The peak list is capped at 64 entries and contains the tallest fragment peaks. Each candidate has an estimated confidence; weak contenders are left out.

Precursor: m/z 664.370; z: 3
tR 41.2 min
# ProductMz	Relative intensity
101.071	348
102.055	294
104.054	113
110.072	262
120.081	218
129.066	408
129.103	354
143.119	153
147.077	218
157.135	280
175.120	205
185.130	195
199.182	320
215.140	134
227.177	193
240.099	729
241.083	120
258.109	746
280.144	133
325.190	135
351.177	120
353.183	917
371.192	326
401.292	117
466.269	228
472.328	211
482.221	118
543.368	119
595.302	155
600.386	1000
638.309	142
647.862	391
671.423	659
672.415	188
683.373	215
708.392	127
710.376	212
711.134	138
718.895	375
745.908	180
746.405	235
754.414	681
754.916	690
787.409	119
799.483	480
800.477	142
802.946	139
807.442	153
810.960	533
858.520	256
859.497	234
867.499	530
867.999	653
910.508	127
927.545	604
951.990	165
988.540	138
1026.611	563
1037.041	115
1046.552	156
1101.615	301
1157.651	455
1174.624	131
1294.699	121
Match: unknown
Measured neutral mass: 1990.088 Da

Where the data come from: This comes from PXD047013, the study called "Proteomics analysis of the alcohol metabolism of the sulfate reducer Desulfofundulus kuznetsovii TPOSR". Taxon: Desulfofundulus sp. TPOSR. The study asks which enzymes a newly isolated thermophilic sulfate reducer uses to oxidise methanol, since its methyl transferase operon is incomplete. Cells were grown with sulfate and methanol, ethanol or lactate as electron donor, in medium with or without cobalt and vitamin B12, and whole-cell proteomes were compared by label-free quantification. enzyme=trypsin. The mass spectrometer used was Orbitrap Exploris 480, with HCD as the fragmentation method.